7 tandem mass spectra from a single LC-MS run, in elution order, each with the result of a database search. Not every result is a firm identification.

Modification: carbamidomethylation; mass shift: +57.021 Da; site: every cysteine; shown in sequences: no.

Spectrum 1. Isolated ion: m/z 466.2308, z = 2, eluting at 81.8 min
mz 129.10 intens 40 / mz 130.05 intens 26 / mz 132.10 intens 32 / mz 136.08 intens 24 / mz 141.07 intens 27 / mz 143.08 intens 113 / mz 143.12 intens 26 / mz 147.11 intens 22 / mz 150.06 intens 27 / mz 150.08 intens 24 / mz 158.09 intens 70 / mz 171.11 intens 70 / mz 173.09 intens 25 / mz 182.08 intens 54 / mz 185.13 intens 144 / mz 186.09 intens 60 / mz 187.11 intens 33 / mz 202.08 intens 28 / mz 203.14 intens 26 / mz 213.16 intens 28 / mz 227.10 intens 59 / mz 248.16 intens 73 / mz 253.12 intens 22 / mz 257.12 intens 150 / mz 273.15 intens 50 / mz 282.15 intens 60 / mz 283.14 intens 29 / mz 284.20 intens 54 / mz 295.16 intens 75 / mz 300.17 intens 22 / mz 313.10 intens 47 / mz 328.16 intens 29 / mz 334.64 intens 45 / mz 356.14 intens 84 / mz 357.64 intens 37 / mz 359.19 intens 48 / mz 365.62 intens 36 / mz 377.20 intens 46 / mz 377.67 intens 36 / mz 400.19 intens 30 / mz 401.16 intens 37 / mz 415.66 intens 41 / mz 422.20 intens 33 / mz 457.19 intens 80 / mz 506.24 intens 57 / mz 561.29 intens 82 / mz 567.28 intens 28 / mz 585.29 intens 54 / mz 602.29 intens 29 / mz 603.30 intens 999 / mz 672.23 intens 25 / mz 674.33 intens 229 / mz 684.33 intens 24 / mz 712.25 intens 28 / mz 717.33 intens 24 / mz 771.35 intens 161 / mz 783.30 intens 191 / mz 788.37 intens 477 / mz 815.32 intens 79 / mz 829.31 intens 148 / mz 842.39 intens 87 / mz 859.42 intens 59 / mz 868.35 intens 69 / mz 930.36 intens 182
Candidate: AANAPEETK at M+1
Estimated confidence: 99%
Interpreted peaks: 603.30 -> y5, 788.37 -> y7, 674.33 -> y6, 771.35 -> y7-17, 257.12 -> b3, 143.08 -> b2, 842.39 -> y8-17, 356.14 -> internal PEE, 457.19 -> internal PEET, 248.16 -> y2, 158.09 -> internal AN-28, 186.09 -> internal AN, 227.10 -> internal PE, 859.42 -> y8, 506.24 -> y4, 585.29 -> y5-18, 359.19 -> y3-18, 377.20 -> y3, 129.10 -> y1-18, 283.14 -> internal NAP, 328.16 -> b4, 300.17 -> a4, 147.11 -> y1

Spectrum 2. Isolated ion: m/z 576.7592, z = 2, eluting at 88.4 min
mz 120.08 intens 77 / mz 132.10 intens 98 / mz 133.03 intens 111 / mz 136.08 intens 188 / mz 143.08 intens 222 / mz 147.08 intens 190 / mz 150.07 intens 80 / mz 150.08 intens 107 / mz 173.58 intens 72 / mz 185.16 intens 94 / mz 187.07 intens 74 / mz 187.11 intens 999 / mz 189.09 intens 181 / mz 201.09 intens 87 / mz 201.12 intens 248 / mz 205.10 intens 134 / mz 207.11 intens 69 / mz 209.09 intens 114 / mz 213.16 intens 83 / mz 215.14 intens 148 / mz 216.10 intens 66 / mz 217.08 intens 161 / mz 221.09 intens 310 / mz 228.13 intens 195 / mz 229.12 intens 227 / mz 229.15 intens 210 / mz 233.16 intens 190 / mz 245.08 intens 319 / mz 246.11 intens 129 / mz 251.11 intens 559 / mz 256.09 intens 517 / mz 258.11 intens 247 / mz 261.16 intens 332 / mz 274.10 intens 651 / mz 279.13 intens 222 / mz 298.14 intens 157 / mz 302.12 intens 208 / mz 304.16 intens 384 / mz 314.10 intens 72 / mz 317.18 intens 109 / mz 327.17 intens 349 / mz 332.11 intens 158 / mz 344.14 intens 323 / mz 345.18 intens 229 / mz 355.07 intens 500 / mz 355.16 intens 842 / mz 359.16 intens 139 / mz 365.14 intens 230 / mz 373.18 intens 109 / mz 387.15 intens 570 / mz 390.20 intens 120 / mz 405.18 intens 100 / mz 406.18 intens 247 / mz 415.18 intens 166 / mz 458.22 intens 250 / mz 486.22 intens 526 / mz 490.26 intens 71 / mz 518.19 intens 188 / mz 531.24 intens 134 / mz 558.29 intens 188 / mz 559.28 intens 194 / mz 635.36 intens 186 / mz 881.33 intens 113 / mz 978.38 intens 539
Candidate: AADEVIDTSTM
Estimated confidence: 75%
Interpreted peaks: 387.15 -> b4, 251.11 -> y2, 486.22 -> b5, 458.22 -> a5, 258.11 -> b3, 143.08 -> b2, 359.16 -> a4

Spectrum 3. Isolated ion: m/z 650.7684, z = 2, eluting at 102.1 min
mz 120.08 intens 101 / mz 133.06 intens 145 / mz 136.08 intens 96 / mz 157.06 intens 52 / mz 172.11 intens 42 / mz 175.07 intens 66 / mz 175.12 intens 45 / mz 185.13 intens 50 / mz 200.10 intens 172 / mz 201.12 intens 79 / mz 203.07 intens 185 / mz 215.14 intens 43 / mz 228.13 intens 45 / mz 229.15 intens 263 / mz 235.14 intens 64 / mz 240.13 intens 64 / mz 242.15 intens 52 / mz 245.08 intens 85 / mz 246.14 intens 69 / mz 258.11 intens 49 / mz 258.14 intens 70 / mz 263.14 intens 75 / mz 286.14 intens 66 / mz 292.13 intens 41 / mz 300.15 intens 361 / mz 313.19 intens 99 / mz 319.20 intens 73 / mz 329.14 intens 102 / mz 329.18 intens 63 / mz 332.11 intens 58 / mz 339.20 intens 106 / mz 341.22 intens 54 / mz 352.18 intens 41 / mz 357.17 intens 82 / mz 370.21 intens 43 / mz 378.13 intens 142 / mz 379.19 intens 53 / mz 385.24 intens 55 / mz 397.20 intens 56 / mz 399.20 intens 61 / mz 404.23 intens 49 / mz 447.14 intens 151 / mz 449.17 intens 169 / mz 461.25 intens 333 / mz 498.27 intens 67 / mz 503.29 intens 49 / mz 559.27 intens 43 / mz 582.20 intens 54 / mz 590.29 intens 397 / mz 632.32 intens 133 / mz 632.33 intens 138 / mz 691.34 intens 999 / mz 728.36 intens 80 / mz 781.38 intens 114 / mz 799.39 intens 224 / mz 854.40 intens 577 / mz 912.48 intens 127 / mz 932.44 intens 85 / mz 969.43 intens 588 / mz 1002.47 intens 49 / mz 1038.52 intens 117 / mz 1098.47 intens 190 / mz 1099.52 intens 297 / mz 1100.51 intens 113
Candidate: SDEDYTEGSAAR
Estimated confidence: 99%
Species: Schaalia odontolytica
Interpreted peaks: 691.34 -> y7, 969.43 -> y9, 854.40 -> y8, 590.29 -> y6, 461.25 -> y5, 1098.47 -> y10, 203.07 -> b2, 447.14 -> b4, 136.08 -> immonium Y, 245.08 -> internal DE, 175.07 -> a2, 332.11 -> b3, 404.23 -> y4, 175.12 -> y1

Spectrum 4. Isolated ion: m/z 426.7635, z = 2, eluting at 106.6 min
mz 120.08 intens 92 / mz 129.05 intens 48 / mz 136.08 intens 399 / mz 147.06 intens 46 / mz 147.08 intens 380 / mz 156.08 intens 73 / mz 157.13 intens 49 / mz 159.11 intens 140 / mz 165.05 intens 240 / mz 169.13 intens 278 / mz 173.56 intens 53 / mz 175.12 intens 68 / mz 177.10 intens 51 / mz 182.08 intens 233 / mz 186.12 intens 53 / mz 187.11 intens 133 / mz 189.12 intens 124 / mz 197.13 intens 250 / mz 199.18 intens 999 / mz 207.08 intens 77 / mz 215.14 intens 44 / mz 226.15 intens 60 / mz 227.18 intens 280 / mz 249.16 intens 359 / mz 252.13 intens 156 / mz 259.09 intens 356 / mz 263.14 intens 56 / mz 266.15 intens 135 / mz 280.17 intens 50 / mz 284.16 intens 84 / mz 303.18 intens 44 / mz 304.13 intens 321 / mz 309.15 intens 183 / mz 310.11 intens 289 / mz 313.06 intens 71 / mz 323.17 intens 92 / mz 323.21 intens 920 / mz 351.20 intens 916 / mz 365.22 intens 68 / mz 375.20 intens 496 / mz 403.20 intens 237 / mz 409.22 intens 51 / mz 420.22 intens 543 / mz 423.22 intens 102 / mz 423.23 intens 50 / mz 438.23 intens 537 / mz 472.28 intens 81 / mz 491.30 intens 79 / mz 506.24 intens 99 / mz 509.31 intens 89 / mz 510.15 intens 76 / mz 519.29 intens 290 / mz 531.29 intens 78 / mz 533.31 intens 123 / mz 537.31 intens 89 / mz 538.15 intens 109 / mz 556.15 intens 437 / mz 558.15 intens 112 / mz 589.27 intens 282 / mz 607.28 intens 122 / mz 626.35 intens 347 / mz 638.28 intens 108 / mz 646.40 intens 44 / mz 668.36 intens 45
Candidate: IIPGPVSVA
Estimated confidence: 30%
Interpreted peaks: 199.18 -> a2, 626.35 -> y7, 227.18 -> b2, 189.12 -> y2, 472.28 -> y5, 646.40 -> b7-18

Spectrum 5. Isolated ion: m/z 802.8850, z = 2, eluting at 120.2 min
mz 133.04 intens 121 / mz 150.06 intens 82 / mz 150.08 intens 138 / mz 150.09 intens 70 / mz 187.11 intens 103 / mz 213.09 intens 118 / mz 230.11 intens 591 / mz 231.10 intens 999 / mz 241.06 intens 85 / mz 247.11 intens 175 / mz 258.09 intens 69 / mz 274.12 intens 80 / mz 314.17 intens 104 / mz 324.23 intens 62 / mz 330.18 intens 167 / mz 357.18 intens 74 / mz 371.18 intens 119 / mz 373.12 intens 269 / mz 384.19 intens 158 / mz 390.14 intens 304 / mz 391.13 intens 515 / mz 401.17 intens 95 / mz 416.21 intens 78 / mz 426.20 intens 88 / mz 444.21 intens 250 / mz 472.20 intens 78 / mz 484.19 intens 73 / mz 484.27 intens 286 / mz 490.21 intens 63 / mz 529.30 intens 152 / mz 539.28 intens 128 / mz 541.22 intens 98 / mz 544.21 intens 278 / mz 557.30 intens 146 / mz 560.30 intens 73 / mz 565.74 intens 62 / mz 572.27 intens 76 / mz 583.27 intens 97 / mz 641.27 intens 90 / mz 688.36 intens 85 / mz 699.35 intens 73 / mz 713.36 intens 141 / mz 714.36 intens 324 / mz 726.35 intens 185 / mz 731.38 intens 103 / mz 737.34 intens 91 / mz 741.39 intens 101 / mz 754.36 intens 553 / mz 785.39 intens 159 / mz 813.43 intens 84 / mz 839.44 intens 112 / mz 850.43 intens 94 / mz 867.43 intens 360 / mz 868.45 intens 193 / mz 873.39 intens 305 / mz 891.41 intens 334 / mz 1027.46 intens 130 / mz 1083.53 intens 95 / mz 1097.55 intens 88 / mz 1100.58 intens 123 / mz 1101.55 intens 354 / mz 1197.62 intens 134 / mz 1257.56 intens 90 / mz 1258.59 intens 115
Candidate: FTVPASQCPIICPD
Estimated confidence: 80%
Interpreted peaks: 231.10 -> y2, 391.13 -> y3, 1101.55 -> b10, 891.41 -> b8, 714.36 -> y6, 873.39 -> b8-18, 373.12 -> y3-18, 330.18 -> b3-18, 713.36 -> b7-18, 133.04 -> immonium C(cam), 371.18 -> internal CPI, 213.09 -> y2-18, 731.38 -> b7, 1083.53 -> b10-18, 641.27 -> internal PASQCP, 1257.56 -> y11

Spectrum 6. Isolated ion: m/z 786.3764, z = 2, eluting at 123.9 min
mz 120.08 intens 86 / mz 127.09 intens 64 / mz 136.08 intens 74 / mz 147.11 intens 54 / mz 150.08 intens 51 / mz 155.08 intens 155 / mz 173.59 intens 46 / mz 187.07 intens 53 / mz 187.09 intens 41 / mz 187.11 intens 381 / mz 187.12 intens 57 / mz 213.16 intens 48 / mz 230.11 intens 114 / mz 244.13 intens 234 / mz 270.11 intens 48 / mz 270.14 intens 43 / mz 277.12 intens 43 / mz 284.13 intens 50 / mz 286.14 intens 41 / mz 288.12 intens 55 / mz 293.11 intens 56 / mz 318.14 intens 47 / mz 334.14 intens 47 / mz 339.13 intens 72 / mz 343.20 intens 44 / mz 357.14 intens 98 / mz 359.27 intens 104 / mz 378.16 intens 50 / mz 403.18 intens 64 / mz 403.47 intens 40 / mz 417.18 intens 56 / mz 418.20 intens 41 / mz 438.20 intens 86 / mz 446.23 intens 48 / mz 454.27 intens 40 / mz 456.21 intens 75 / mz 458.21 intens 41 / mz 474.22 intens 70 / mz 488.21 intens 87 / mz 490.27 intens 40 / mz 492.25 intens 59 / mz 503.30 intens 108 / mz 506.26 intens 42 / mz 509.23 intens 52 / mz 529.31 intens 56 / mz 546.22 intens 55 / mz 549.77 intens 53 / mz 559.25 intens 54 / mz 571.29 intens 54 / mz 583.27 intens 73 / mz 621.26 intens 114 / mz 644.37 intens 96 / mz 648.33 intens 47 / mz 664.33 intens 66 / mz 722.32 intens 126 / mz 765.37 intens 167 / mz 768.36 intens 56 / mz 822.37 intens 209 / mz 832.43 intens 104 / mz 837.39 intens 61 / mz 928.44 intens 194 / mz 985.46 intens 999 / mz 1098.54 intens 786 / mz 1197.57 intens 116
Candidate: ADSTVIGYTSSQSAGK
Estimated confidence: 85%
Interpreted peaks: 985.46 -> y10, 1098.54 -> y11, 187.11 -> y2-17, 928.44 -> y9, 765.37 -> y8, 357.14 -> b4-18, 456.21 -> b5-18, 136.08 -> immonium Y, 474.22 -> b5, 664.33 -> y7, 403.18 -> internal DSTV, 147.11 -> y1, 549.77 -> y11^2+, 187.07 -> b2, 213.16 -> internal VI, 446.23 -> a5, 490.27 -> y5

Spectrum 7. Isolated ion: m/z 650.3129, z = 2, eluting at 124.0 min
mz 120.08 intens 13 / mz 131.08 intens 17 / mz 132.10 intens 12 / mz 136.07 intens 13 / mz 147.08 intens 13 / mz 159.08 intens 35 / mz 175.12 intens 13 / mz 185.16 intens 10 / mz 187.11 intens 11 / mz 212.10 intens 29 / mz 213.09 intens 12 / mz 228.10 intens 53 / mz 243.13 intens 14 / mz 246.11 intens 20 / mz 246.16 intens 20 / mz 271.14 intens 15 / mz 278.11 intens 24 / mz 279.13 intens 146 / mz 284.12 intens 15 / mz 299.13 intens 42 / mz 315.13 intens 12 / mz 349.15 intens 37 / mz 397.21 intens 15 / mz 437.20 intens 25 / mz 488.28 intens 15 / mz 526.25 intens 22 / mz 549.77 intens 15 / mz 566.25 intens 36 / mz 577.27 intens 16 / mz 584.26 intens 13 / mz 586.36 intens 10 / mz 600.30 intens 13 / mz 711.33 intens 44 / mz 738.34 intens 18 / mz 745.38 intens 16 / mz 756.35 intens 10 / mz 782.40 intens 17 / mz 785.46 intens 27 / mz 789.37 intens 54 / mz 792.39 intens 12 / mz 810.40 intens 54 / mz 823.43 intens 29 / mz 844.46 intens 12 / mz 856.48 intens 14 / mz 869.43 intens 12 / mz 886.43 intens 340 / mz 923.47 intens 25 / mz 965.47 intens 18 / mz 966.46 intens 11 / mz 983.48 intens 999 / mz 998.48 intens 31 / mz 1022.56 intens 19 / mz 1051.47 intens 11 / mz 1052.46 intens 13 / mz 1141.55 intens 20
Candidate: SASAPPGEDLEAR
Estimated confidence: 99%
Species: Schaalia odontolytica
Interpreted peaks: 983.48 -> y9, 886.43 -> y8, 789.37 -> y7, 228.10 -> b3-18, 299.13 -> b4-18, 159.08 -> b2, 246.11 -> b3, 246.16 -> y2, 1141.55 -> y11, 965.47 -> y9-18, 131.08 -> a2, 284.12 -> internal PGE, 488.28 -> y4, 243.13 -> internal LE, 175.12 -> y1, 966.46 -> y9-17

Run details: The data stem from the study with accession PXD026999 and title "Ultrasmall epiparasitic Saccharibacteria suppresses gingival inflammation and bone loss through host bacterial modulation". This sample is of Schaalia odontolytica origin. Recorded for this sample: material: cell wall; medium: brain heart infusion (BHI) broth; time: 24 h growth; extract: mutanolysin-released cell wall proteins. Proteolysis was carried out with trypsin. Instrument | Orbitrap Fusion.